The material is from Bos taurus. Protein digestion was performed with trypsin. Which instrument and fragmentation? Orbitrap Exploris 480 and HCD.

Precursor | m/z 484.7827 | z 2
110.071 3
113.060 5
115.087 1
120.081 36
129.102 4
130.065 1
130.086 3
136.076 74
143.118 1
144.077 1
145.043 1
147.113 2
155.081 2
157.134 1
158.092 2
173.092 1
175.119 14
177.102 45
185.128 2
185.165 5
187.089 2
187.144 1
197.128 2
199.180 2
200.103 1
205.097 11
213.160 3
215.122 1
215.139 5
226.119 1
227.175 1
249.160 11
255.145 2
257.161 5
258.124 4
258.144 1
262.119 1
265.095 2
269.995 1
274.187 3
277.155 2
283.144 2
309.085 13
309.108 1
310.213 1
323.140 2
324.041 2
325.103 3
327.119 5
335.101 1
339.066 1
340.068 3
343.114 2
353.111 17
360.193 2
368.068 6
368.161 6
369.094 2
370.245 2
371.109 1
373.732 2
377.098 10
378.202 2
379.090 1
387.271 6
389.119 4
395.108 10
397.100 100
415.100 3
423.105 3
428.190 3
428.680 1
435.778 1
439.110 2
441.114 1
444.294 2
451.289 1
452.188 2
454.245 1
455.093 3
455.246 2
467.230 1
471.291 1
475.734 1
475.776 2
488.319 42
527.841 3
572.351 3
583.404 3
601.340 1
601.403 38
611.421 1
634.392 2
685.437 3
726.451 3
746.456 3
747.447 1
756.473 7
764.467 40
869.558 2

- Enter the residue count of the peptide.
  Residue count: 8.

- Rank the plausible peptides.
  GFYLTLVR
Reliability: almost certain

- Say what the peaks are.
    120.081 immonium F
  136.076 immonium Y
  158.092 y1-NH3
  175.119 y1
  177.102 a2
  185.165 int LV-CO
  187.089 b2-H2O
  187.144 int LT-CO
  197.128 int LT-H2O
  205.097 b2
  213.160 int LV
  215.139 int LT
  249.160 int YL-CO
  257.161 y2-NH3
  274.187 y2
  277.155 int YL
  360.193 int YLT-H2O
  368.161 b3
  370.245 y3-NH3
  373.732 y6-H2O++
  378.202 int YLT
  387.271 y3
  471.291 y4-NH3
  475.776 precursor-H2O++
  488.319 y4
  601.403 y5
  746.456 y6-H2O
  747.447 y6-NH3
  764.467 y6